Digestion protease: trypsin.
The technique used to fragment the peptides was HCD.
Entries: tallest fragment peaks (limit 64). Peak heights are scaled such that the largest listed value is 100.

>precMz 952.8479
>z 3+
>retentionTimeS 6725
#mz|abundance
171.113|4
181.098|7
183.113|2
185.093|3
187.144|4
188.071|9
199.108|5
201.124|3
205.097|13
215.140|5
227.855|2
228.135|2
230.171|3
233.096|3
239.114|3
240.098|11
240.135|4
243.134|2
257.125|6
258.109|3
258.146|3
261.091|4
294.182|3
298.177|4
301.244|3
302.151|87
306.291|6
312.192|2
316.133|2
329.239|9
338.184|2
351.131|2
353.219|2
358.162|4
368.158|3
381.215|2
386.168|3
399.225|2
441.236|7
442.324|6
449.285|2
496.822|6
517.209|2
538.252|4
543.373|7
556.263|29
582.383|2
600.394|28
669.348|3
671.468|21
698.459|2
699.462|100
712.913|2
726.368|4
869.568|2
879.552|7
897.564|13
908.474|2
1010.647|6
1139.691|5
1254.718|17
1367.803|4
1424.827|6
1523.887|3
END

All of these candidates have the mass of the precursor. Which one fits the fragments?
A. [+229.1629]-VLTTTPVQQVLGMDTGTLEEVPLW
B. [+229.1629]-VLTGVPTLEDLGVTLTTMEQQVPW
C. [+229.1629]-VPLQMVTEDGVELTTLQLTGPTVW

[+229.1629]-VLTGVPTLEDLGVTLTTMEQQVPW, choice B.

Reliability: confident
Assigned peaks:
int LG 171.113
int PT-H2O 181.098
int VT-H2O 183.113
int LT-CO 187.144
int PT 199.108
int VT 201.124
y1 205.097
int LT 215.140
int QV 228.135
intact tag 230.171
int TM 233.096
int EQ-H2O 240.098
int TGV-H2O 240.135
int LE 243.134
int QQ 257.125
int EQ 258.109
int TGV 258.146
int ME 261.091
int PTL-H2O 294.182
int VPT 298.177
a1 301.244
y2 302.151
int PTL 312.192
b1 329.239
int LED 358.162
int EQQ-H2O 368.158
int EQQ 386.168
int PTLE 441.236
b2 442.324
int MEQQ 517.209
b3 543.373
int PTLED 556.263
b4-H2O 582.383
b4 600.394
int PTLEDL 669.348
a5 671.468
b5 699.462
a7 869.568
b7-H2O 879.552
b7 897.564
b8 1010.647
b9 1139.691
b10 1254.718
b11 1367.803
b12 1424.827
b13 1523.887